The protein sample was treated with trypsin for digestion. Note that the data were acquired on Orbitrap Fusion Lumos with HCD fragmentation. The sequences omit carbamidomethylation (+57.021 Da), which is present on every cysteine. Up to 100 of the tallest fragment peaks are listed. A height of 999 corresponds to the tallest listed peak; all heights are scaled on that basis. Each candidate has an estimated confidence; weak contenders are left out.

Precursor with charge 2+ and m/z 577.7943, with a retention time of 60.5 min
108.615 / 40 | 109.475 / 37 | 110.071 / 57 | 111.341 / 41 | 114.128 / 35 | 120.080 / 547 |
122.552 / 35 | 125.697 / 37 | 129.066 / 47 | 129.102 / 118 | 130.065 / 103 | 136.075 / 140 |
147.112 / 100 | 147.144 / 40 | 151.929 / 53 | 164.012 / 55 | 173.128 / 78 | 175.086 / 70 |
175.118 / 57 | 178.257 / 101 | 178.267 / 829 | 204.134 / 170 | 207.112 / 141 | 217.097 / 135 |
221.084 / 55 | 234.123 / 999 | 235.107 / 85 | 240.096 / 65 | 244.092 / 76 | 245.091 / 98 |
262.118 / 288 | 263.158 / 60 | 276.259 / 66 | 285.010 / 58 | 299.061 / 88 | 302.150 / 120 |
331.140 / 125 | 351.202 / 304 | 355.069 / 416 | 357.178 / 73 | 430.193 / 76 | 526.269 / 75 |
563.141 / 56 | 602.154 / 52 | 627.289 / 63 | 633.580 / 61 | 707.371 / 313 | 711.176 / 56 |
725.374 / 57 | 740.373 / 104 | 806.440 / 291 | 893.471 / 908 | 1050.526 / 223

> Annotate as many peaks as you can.
147.112 y1 +K, 204.134 y2 +G, 351.202 y3 +F, 707.371 y6 +NEI, 806.440 y7 +V, 893.471 y8 +S, 262.118 b2 +NF, 129.102 y1-H2O, 245.091 b2-NH3, 331.140 b3-H2O, 234.123 a2, 207.112 internal FS-CO, 217.097 internal FS-H2O, 235.107 internal FS, 244.092 internal NE, 357.178 internal NEI, 430.193 internal SVNE, 120.080 F immonium

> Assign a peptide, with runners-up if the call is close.
NFSVNEIFGK
Confidence in the match: 0.99

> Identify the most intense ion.
That peak, m/z 234.123, is a2: the first 2 residues (NF), charge 1+, minus CO.

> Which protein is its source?
Bifunctional epoxide hydrolase 2 (EPHX2, A0A096NDX1, Papio anubis), residues 85 to 94.

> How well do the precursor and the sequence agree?
From the calculated m/z, 577.7957, an error of -2.4 ppm follows.

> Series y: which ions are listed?
y1, y2, y3, y6, y7 and y8.